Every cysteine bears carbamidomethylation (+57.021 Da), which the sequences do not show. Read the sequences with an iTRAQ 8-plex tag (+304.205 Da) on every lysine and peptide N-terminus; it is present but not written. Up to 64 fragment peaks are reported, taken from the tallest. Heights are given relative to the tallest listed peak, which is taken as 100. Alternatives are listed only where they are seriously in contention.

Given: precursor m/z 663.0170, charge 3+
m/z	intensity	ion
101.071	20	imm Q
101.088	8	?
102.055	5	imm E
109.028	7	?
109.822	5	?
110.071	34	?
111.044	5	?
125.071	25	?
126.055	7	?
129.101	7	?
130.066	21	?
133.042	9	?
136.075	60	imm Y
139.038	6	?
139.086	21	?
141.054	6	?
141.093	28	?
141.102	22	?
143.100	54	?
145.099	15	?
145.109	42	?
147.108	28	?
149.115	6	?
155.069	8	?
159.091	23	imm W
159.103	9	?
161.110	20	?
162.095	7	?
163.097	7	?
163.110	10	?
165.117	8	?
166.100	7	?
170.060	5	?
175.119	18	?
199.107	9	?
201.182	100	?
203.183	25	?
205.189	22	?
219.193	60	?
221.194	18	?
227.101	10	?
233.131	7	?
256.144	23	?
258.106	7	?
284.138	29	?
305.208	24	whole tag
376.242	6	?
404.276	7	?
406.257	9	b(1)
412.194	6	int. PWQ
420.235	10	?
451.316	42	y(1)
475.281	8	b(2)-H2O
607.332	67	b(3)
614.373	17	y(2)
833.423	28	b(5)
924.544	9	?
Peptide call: TSNPEPWQEYK
Confidence: confident
Modifications: only the fixed ones; Formula: C76[13C]14H135N21[15N]2O27; Precursor mass error: -0.8 ppm; Cleavages seen: 5 of 10; Taxon: Drosophila melanogaster; Observed mass: 1986.029 Da; Order not fixed by the main ion series: S2-N3, P4-E5, P6-E9

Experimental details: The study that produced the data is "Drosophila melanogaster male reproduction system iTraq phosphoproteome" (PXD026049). Sample: Drosophila melanogaster. Enzyme: trypsin. Instrument and fragmentation method: Q Exactive HF, HCD.